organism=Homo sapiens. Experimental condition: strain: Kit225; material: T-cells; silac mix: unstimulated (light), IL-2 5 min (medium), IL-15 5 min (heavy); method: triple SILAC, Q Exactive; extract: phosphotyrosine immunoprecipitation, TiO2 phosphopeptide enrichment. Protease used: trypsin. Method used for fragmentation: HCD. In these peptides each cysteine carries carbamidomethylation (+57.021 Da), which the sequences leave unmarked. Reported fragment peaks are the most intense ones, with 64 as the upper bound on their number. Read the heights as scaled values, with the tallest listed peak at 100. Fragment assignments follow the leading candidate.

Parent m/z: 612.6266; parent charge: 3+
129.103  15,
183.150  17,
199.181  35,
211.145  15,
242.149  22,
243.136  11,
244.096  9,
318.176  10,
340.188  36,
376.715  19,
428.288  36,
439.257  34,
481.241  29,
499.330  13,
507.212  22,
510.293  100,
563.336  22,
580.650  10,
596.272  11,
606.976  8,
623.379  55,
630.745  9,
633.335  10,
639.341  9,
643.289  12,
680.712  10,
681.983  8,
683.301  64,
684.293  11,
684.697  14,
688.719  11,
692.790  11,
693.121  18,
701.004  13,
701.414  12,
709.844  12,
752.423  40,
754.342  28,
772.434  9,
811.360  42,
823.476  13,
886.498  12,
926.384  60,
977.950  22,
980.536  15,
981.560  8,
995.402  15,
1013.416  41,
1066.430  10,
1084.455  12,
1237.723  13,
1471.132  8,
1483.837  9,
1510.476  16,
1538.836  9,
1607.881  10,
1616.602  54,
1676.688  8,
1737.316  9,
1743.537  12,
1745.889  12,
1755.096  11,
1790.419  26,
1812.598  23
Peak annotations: 318.18 = y3 +GNK; 481.24 = y4 +Y; 596.27 = y5 +D; 683.30 = y6 +S; 754.34 = y7 +A; 811.36 = y8 +G; 926.38 = y9 +N[Deamidated]; 1013.42 = y10 +S; 507.21 = y10²⁺; 1084.46 = y11 +A; 211.15 = b2 +PL; 340.19 = b3 +E; 439.26 = b4 +V; 510.29 = b5 +A; 623.38 = b6 +I; 752.42 = b7 +E; 129.10 = y1-H2O; 995.40 = y10-H2O; 1066.43 = y11-H2O; 183.15 = a2; 243.14 = int(LE)
Ranking:
1) PLEVAIEASN[Deamidated]GASDYGNK [0.99]
Elemental formula: C78H122N20O31
Monoisotopic mass: 1834.8585 Da
Precursor error: -0.3 ppm
Matched intensity: 51%
Cleavages seen: 14 of 17
Protein: Phosphoribosylformylglycinamidine synthase (PFAS, O15067)
Residues: 378-395
Neutral mass: 1834.858 Da